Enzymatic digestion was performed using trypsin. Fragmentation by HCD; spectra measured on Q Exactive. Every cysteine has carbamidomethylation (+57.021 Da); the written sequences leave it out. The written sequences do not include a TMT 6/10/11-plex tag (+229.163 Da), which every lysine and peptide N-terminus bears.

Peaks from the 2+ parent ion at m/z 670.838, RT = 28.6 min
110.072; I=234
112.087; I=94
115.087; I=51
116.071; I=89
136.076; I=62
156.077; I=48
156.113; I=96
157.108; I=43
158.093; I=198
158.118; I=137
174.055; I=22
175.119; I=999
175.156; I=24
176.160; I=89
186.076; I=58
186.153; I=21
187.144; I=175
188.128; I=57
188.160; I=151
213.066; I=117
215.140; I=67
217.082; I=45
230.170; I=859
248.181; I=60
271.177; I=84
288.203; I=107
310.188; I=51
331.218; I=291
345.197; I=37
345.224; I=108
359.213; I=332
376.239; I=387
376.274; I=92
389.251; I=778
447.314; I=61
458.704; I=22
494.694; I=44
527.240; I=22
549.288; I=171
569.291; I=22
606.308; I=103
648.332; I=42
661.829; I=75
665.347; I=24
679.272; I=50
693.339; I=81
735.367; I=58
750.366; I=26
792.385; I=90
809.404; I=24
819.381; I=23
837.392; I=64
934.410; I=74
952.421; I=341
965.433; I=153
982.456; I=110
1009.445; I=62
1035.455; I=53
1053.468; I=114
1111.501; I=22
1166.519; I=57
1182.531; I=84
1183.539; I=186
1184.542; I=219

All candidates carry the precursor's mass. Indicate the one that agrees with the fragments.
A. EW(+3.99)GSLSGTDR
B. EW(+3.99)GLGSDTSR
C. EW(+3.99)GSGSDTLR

Select C (EW(+3.99)GSGSDTLR). Matched fragment ions of the b and y series: 9 for A, 7 for B and 15 for C.

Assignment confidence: 0.90
Ions assigned: y1 = 175.119, y2 = 288.203, y3 = 389.251, y6 = 648.332, y7 = 735.367, y8 = 792.385, y9 = 982.456, b1 = 359.213, b2 = 549.288, b3 = 606.308, b4 = 693.339, b5 = 750.366, b6 = 837.392, b7 = 952.421, b8 = 1053.468, y1-H2O = 157.108, y1-NH3 = 158.093, y2-NH3 = 271.177, y9-NH3 = 965.433, b6-H2O = 819.381, b7-H2O = 934.410, b8-H2O = 1035.455, a1 = 331.218, a4 = 665.347, a6 = 809.404, precursor-H2O++ = 661.829, int TL-CO = 187.144, int TL = 215.140, int DT = 217.082, R-NH3 immonium = 112.087, tag ion = 230.170